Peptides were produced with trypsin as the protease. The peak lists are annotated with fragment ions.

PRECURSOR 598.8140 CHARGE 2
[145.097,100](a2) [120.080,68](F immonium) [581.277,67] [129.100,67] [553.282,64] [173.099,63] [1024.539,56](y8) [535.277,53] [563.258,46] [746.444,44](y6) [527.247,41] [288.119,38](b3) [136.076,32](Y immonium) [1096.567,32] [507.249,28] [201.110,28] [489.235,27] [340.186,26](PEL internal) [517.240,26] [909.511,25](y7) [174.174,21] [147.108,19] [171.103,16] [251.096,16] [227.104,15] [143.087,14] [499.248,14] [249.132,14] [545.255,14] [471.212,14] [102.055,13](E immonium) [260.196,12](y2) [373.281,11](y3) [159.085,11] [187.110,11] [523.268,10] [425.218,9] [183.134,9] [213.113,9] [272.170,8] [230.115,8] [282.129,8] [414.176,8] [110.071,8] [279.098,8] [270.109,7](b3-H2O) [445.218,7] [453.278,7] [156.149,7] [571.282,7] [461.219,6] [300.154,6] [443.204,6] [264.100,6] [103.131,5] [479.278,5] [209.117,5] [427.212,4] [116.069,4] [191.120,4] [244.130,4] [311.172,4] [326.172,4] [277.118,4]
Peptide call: TADYFPELLK
P(correct): 99%
Close rivals: nothing close
Chemical formula: C57H85N11O17
Calculated mass: 1195.6125 Da
Intensity explained: 32%
Residues the ladder does not order: T1-A2, F5-E7, L9-K10